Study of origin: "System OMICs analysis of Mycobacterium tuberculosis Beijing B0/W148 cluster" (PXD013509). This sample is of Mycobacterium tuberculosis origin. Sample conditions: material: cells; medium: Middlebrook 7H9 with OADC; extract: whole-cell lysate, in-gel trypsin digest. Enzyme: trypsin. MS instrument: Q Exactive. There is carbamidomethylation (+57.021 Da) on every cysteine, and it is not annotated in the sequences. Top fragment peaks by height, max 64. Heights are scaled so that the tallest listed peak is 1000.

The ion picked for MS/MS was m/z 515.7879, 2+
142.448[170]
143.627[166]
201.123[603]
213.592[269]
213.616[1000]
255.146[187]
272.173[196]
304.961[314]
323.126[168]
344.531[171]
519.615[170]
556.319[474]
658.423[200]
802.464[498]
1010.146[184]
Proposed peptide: EVFVNGIPR 90%
Modifications: none; Theoretical neutral mass: 1029.5607 Da; Precursor error: +0.5 ppm; Share of listed intensity explained: 41%; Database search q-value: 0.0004; From protein: Oxygen sensor histidine kinase response regulator DevS/DosS (devS, P9WGK3); Taxon: Mycobacterium tuberculosis; Observed mass: 1029.561 Da; Order taken from the database: E1-V2, F3-V4, N5-I7, P8-R9
Peak annotations:
ion	m/z
a2	201.123
y7	802.464
y5	556.319
y2	272.173
y2-NH3	255.146